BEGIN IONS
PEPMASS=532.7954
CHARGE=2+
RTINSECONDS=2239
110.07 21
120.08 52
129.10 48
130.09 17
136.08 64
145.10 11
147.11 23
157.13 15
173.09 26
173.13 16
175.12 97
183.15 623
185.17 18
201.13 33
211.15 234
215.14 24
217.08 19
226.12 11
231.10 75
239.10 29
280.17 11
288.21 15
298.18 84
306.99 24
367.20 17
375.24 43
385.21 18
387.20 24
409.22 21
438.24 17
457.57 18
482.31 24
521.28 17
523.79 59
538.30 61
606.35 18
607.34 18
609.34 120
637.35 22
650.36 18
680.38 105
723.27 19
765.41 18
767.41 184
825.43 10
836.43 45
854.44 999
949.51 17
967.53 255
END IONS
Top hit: PLSSAAYSIR
Reliability: 0.99
Mods: none
Chemical formula: C47H77N13O15
Matched intensity: 83%
Bond coverage: 9 of 9
Organism: Homo sapiens
Observed mass: 1063.576 Da
Residues whose order the peaks leave open: none
Fragment assignments: {"175.12": "y1", "288.21": "y2", "375.24": "y3", "538.30": "y4", "609.34": "y5", "680.38": "y6", "767.41": "y7", "854.44": "y8", "967.53": "y9", "211.15": "b2", "298.18": "b3", "385.21": "b4", "521.28": "y4-NH3", "836.43": "y8-H2O", "949.51": "y9-H2O", "280.17": "b3-H2O", "367.20": "b4-H2O", "438.24": "b5-H2O", "183.15": "a2", "523.79": "prec-H2O 2+", "173.13": "internal-LS-CO", "201.13": "internal-LS", "136.08": "imm. Y"}

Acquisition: Taxonomy: Homo sapiens. For these spectra the fragmentation method was HCD.